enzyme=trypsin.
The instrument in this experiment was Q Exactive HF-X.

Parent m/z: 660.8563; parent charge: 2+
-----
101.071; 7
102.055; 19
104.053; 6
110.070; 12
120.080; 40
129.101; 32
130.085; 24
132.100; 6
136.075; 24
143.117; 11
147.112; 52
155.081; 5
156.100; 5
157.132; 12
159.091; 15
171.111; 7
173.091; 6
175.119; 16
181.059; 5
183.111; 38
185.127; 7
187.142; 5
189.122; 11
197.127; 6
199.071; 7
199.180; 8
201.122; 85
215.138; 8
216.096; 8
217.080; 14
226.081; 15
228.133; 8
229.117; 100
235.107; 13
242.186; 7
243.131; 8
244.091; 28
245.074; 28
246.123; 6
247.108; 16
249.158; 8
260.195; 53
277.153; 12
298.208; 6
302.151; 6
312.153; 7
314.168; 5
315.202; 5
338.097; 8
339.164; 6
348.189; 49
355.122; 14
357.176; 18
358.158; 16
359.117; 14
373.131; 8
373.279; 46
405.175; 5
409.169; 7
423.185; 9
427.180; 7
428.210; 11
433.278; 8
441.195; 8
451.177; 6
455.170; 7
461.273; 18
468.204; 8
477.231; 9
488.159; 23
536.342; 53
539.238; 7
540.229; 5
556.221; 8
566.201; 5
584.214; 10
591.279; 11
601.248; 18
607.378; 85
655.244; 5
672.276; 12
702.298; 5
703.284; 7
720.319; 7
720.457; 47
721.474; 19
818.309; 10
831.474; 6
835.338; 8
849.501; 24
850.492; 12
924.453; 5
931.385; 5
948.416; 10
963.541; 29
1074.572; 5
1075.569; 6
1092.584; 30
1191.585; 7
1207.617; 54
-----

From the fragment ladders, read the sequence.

Converting the precursor at m/z 660.8563 (2+) to neutral mass gives 1319.698 Da.

y ladder, read from the C-terminal end, beginning with water plus a proton (19.018):
y1 147.112: +128.094 = K
y2 260.195: +113.083 = L/I
y3 373.279: +113.084 = L/I
y4 536.342: +163.063 = Y
y5 607.378: +71.036 = A
y6 720.457: +113.079 = L/I
y7 849.501: +129.044 = E
y8 963.541: +114.040 = N
y9 1092.584: +129.043 = E
y10 1207.617: +115.033 = D
Gap from the last y ion to MH+: 113.09 = L/I

From a start of one proton (1.007), the b ions read from the N-terminal end:
b2 229.117: +228.110 = a gap that could be D + L/I, or E + V, or M + P
b3 358.158: +129.041 = E
b5 601.248: +243.090 = a gap that could be D + Q, or E + N, or G + W
b ion 948.416: +347.168 = residues not identified by this step
From the final b ion to the full peptide (MH+, water subtracted): 354.28 = residues not identified by this step

We match the spectrum to IDENEIAYLLK, calculated mass 1319.697 Da. These steps cannot tell L from I.

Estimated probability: 0.99
Assignments: b2 = 229.117, y5 = 607.378, a2 = 201.122, y10 = 1207.617, y4 = 536.342, y2 = 260.195, y1 = 147.112, int(IAY) = 348.189, y6 = 720.457, y3 = 373.279, y1-18 = 129.101, y9 = 1092.584, y8 = 963.541, int(DE) = 245.074, int(EN) = 244.091, y1-17 = 130.085, immonium Y = 136.075, y7 = 849.501, int(DENE) = 488.159, immonium E = 102.055, int(IAYL) = 461.273, b5 = 601.248, int(NEI) = 357.176, b3 = 358.158, int(EN-18) = 226.081, int(DEN) = 359.117, int(DE-28) = 217.080, int(ENE-18) = 355.122, int(AY) = 235.107, int(IA-28) = 157.132, int(YL) = 277.153, int(NEIA) = 428.210, b8 = 948.416, b5-17 = 584.214, int(EIAY) = 477.231, int(EN-28) = 216.096, int(YL-28) = 249.158, int(ENE) = 373.131, int(EI-28) = 215.138, int(EI) = 243.131, b4-17 = 455.170, int(IA) = 185.127, y2-18 = 242.186, y9-17 = 1075.569, int(NEI-18) = 339.164, y9-18 = 1074.572, int(EIA) = 314.168